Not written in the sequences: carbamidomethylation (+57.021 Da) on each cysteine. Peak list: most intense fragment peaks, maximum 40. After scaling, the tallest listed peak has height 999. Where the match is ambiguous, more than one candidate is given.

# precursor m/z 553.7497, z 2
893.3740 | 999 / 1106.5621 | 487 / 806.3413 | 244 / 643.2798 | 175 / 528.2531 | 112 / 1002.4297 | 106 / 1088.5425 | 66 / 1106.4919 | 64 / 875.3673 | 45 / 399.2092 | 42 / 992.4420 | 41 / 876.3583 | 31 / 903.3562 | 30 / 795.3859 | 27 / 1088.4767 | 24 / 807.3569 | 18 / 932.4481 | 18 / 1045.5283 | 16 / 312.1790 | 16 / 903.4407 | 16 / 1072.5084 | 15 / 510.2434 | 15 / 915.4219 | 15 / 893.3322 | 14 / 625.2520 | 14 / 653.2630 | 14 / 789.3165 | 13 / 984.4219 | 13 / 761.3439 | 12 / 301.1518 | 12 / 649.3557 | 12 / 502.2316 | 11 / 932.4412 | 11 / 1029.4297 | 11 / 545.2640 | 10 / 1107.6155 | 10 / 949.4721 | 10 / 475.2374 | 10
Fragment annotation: 312.1790 = y2, 399.2092 = y3, 528.2531 = y4, 643.2798 = y5, 806.3413 = y6, 893.3740 = y7, 992.4420 = y8, 301.1518 = b3, 510.2434 = y4-H2O, 789.3165 = y6-NH3, 875.3673 = y7-H2O, 1106.4919 = precursor
Ranking: {"NVSYDESHR": "99%"}
Molecular formula: C45H67N15O18 | Cleavages seen: 7 of 8 | Organism: Chryseobacterium nematophagum | Precursor neutral mass: 1105.485 Da | Order taken from the database: H8-R9

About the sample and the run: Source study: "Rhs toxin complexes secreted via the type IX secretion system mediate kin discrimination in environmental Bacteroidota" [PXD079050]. Sample from Chryseobacterium nematophagum. Recorded for this sample: material: culture supernatant (secreted proteins); genotype: wild type; time: overnight culture; extract: TCA precipitation. The digestion used trypsin. Note that the instrument was timsTOF HT.